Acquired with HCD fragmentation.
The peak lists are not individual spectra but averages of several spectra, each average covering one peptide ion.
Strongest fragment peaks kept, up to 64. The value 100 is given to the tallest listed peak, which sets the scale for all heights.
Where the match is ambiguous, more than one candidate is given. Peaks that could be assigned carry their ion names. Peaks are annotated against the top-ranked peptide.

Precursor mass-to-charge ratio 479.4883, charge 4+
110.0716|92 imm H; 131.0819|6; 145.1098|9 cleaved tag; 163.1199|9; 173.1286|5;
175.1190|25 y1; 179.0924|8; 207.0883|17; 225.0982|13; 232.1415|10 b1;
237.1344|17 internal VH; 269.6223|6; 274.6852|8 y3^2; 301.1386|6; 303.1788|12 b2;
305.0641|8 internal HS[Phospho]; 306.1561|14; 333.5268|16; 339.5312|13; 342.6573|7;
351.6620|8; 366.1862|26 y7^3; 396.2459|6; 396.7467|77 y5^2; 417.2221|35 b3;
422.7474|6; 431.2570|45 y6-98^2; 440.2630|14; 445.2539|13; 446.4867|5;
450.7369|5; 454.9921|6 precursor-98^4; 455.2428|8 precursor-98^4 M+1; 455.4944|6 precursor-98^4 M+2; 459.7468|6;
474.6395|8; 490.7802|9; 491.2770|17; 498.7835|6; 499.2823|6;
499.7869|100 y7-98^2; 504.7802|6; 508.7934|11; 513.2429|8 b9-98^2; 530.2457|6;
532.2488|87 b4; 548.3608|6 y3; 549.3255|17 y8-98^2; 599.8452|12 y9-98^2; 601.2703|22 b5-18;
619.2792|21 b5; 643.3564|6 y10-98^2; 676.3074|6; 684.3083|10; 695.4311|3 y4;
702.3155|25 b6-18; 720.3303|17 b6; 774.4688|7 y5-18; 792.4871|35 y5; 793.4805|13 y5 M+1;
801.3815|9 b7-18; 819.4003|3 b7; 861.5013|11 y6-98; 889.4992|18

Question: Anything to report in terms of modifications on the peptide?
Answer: Yes, this peptide has an iTRAQ 4-plex tag on the N-terminus, phosphorylation on S9 and an iTRAQ 4-plex tag on K13.

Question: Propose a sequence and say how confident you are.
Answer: [iTRAQ4plex]-SANDSTVHS[Phospho]PFTK[iTRAQ4plex]R
How sure: 99%

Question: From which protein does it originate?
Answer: Ubiquitin-associated protein 2-like (Ubap2l, Q80X50), residues 428 to 441.